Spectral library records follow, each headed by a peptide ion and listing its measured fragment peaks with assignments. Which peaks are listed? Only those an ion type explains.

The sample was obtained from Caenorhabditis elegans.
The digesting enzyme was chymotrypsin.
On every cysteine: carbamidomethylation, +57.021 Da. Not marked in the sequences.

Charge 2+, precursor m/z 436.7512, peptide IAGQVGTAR
[
1. 688.375 100 "y7"
2. 759.412 79 "y8"
3. 157.134 61 "a2"
4. 503.295 60 "y5"
5. 185.129 47 "b2"
6. 186.088 25 "internal GQ"
7. 175.119 24 "y1"
8. 257.125 23 "internal AGQ"
9. 387.199 12 "y4-NH3"
10. 229.130 11 "y2-NH3"
11. 613.343 10 "y6-H2O"
12. 671.349 10 "y7-NH3"
13. 631.354 10 "y6"
14. 486.268 8 "y5-NH3"
15. 246.157 7 "y2"
16. 614.328 7 "y6-NH3"
17. 242.151 7 "b3"
18. 129.066 6 "internal AG"
19. 347.205 6 "y3"
20. 158.093 6 "y1-NH3"
21. 101.071 6 "imm(Q)"
22. 742.387 5 "y8-NH3"
23. 330.178 5 "y3-NH3"
24. 285.157 5 "internal GQV"
25. 356.194 5 "internal AGQV"
26. 386.215 4 "y4-H2O"
27. 670.364 3 "y7-H2O"
28. 485.284 2 "y5-H2O"
29. 157.109 2 "y1-H2O"
30. 112.087 2 "imm(R-NH3)"
31. 173.092 2 "internal TA"
]
Conf.: firm, 99%

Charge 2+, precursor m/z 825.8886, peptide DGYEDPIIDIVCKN
[
1. 136.076 100 "imm(Y)"
2. 439.256 39 "internal DPII"
3. 326.171 23 "internal DPI"
4. 748.367 20 "y6"
5. 421.188 19 "y3"
6. 336.120 19 "b3"
7. 1071.589 18 "y9"
8. 520.257 18 "y4"
9. 261.156 17 "y2"
10. 861.454 17 "y7"
11. 465.163 14 "b4"
12. 651.412 10 "internal PIIDIV"
13. 633.337 9 "y5"
14. 342.202 9 "internal IID"
15. 552.341 8 "internal PIIDI"
]
Conf.: firm, 99%

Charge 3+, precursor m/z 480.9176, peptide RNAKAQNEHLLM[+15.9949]
[
1. 1049.526 100 "b9"
2. 1021.531 75 "a9"
3. 166.054 33 "y1"
4. 1134.615 25 "a10"
5. 215.139 23 "y2-CH4SO"
6. 1032.501 22 "b9-NH3"
7. 1162.610 21 "b10"
8. 912.465 16 "b8"
9. 279.138 14 "y2"
10. 516.261 8 "b9-H2O++"
11. 1145.584 8 "b10-NH3"
12. 895.443 8 "b8-NH3"
13. 470.285 7 "b4"
14. 262.159 5 "b5-H2O++"
15. 314.194 5 "a3"
16. 884.471 5 "a8"
17. 381.152 4 "internal NEH"
18. 783.421 4 "b7"
19. 669.381 3 "b6"
20. 271.165 3 "b5++"
21. 541.322 3 "b5"
22. 572.803 3 "b10-H2O++"
23. 363.142 2 "internal NEH-H2O"
]
Conf.: firm, 99%